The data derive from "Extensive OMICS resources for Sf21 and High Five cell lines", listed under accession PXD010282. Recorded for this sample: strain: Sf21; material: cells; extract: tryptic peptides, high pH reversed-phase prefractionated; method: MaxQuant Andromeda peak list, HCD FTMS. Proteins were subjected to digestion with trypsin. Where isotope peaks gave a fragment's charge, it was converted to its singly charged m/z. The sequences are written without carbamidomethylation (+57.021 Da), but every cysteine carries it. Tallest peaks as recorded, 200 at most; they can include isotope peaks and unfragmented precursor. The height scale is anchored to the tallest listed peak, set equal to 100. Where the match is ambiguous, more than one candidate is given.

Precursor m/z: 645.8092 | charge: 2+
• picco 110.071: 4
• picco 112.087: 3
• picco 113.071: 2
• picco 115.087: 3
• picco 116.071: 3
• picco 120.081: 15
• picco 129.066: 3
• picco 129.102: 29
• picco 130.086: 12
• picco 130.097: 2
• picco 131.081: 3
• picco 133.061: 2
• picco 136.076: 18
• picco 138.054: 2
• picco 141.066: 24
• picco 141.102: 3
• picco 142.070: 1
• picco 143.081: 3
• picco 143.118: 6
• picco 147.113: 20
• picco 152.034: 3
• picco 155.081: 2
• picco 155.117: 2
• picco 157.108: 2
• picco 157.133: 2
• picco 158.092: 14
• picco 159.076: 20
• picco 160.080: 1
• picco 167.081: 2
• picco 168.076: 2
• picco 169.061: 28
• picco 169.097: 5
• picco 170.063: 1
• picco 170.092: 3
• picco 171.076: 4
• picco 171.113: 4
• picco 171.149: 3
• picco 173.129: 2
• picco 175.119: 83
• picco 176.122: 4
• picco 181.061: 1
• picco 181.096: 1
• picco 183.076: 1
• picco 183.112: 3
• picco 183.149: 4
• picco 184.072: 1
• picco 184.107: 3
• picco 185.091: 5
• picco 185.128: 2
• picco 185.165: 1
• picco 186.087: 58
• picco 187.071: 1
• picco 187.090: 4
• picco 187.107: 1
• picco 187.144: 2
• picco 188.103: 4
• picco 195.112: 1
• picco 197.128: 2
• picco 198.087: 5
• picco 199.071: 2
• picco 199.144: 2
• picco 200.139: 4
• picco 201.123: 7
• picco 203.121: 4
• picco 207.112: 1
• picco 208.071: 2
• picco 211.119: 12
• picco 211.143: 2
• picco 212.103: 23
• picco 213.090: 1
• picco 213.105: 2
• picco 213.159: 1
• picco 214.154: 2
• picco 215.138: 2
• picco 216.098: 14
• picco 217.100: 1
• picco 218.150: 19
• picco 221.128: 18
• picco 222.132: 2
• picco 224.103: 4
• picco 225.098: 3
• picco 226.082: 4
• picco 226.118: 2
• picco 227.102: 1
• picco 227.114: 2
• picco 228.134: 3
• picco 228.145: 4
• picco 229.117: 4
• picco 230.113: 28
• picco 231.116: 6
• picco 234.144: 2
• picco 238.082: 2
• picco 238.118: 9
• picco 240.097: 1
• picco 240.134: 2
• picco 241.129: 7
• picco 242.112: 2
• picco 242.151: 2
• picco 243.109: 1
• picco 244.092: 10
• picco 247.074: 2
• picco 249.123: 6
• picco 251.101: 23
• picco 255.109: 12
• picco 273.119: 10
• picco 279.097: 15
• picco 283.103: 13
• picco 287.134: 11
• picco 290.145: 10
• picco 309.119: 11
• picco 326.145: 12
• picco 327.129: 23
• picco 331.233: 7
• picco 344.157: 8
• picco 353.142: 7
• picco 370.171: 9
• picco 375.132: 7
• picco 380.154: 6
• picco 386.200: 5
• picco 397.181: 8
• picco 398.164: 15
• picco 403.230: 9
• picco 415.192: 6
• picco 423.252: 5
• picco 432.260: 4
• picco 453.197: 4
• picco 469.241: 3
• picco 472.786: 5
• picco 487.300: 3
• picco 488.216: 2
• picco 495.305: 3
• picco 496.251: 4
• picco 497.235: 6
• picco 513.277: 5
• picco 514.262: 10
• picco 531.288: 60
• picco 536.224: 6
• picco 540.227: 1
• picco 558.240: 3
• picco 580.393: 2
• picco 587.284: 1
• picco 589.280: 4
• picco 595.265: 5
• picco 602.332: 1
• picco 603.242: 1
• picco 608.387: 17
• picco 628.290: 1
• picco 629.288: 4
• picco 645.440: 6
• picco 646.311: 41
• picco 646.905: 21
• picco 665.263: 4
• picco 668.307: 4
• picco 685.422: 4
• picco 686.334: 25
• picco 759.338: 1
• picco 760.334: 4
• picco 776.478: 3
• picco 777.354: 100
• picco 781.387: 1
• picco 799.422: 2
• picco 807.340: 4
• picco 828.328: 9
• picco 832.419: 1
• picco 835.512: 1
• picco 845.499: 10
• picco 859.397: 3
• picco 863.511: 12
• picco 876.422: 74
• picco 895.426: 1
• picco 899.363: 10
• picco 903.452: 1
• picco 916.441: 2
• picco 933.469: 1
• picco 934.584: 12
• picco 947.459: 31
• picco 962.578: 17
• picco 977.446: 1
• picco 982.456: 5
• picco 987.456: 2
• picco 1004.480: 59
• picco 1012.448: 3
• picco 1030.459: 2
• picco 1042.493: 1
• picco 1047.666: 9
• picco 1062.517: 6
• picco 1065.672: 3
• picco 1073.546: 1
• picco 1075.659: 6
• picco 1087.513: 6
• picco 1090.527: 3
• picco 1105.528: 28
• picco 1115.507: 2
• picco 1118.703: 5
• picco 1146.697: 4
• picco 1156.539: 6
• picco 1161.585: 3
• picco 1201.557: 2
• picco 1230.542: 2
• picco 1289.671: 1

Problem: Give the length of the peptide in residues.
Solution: Residue count: 12.

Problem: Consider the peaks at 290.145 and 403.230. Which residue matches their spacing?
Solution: A residue mass of 113.084, that of leucine or isoleucine (L/I), matches the observed gap of 113.085.

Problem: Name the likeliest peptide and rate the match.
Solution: ANTGAVMDQLDR
Conf.: 0.99
Not ruled out: none

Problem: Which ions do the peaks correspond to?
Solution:
mz,ion
112.09,imm. R-NH3
129.07,GA internal
131.08,TG-CO internal
141.07,TG-H2O internal
142.07,TG-H2O internal 13C
143.12,AV-CO internal
157.11,y1-H2O
158.09,a2
159.08,TG internal
160.08,TG internal 13C
168.08,b2-H2O
169.06,b2-NH3
170.06,b2-NH3 13C
171.11,AV internal
175.12,y1
176.12,y1 13C
186.09,b2
187.09,b2 13C
188.10,NT-CO internal
198.09,NT-H2O internal
201.12,LD-CO internal
203.12,VM-CO internal
212.10,TGA-H2O internal
213.11,TGA-H2O internal 13C
214.15,QL-CO internal
216.10,NT internal
217.10,NT internal 13C
228.13,GAV internal
229.12,LD internal
230.11,TGA internal
231.12,VM internal
242.15,QL internal
244.09,DQ internal
247.07,MD internal
273.12,y2-NH3
287.13,b3
290.15,y2
326.15,b4-H2O
327.13,b4-NH3
344.16,b4
375.13,MDQ internal
386.20,y3-NH3
397.18,b5-H2O
398.16,b5-NH3
403.23,y3
415.19,b5
488.22,MDQL internal
496.25,b6-H2O
497.24,b6-NH3
513.28,y4-H2O
514.26,b6
531.29,y4
629.29,y5-NH3
759.34,y6-H2O
760.33,b8
777.35,y6
859.40,y7-NH3
876.42,y7
947.46,y8
987.46,y9-NH3
1004.48,y9
1087.51,y10-H2O
1105.53,y10
1201.56,y11-H2O